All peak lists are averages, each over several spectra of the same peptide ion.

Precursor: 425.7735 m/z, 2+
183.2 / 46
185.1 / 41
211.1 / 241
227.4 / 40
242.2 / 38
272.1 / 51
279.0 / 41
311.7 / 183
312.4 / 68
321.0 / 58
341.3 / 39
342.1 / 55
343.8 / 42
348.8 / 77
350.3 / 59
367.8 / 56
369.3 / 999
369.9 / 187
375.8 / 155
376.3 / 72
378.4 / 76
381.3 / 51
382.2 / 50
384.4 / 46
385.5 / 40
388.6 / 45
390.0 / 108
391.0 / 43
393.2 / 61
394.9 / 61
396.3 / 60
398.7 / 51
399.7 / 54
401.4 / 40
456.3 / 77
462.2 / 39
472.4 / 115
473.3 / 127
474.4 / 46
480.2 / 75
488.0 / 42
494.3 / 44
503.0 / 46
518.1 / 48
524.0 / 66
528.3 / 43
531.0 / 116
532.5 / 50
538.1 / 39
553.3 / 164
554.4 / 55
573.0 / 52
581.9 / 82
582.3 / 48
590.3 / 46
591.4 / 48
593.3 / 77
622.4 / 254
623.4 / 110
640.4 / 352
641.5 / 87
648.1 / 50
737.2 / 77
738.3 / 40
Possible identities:
- LPSPPVLK - 99%
Modified residues: none; Molecular formula: C41H71N9O10; Calculated mass: 849.5324 Da; Bonds covered: 5 of 7; Protein: Cell fusion protein cfr1 (cfr1, Q92357); Species: Schizosaccharomyces pombe
Assigned peaks:
* 456.3 = y4
* 553.3 = y5
* 640.4 = y6
* 369.3 = y7^2
* 211.1 = b2
* 591.4 = b6
* 622.4 = y6-H2O
* 311.7 = y6-H2O^2
* 554.4 = y5+i
* 623.4 = y6-H2O+i
* 641.5 = y6+i

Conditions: The specimen is from Schizosaccharomyces pombe. Peptides were fragmented with CID. Expect fragment mass errors of up to 0.5 m/z.